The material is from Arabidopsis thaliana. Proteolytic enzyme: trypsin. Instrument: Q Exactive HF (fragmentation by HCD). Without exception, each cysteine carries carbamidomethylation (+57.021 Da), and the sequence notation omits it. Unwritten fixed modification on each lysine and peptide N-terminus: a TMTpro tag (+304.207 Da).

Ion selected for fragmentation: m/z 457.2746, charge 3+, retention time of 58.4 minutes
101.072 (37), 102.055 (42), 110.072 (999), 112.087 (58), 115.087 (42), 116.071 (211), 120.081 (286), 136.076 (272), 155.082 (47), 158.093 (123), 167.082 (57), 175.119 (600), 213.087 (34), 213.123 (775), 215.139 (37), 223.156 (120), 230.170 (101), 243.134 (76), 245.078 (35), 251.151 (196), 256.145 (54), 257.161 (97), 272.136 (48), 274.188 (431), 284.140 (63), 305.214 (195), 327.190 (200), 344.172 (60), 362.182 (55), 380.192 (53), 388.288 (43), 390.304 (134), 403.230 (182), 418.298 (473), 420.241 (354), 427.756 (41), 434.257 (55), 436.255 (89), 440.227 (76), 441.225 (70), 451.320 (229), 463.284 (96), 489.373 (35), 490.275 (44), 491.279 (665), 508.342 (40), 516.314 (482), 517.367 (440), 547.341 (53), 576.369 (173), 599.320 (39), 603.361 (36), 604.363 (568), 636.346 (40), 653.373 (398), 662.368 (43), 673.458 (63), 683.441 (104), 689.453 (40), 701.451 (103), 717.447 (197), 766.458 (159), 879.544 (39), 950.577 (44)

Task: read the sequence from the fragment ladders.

The neutral mass is 1368.802 Da for the 3+ precursor at m/z 457.2746.

Starting from water plus a proton (19.018), the y series reads from the C-terminus:
y1 175.119: +156.101 = R
y2 274.188: +99.069 = V
y3 403.230: +129.042 = E
y4 516.314: +113.084 = L/I
y5 653.373: +137.059 = H
y6 766.458: +113.085 = L/I
y7 879.544: +113.086 = L/I
y8 950.577: +71.033 = A
Intact peptide (MH+) less the final y ion: 419.23 = D with the terminal +304.21

From a start of one proton (1.007), the b ions read from the N-terminal end:
b1 420.241: +419.234 = D with the terminal +304.21
b2 491.279: +71.038 = A
b3 604.363: +113.084 = L/I
b4 717.447: +113.084 = L/I

So the match is DALLHLEVR, and its mass works out to 1368.805 Da. Telling L from I takes more than these masses.

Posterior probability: 99%
Annotated peaks:
| m/z | ion |
|---|---|
| 102.055 | E immonium |
| 110.072 | H immonium |
| 112.087 | R-NH3 immonium |
| 158.093 | y1-NH3 |
| 175.119 | y1 |
| 215.139 | internal-LE-CO |
| 223.156 | internal-LH-CO |
| 243.134 | internal-LE |
| 251.151 | internal-LH |
| 257.161 | y2-NH3 |
| 274.188 | y2 |
| 305.214 | cleaved tag |
| 327.190 | y5++ |
| 362.182 | internal-HLE-H2O |
| 380.192 | internal-HLE |
| 403.230 | y3 |
| 420.241 | b1 |
| 427.756 | b5++ |
| 463.284 | a2 |
| 491.279 | b2 |
| 516.314 | y4 |
| 576.369 | a3 |
| 604.363 | b3 |
| 636.346 | y5-NH3 |
| 653.373 | y5 |
| 689.453 | a4 |
| 717.447 | b4 |
| 766.458 | y6 |
| 879.544 | y7 |
| 950.577 | y8 |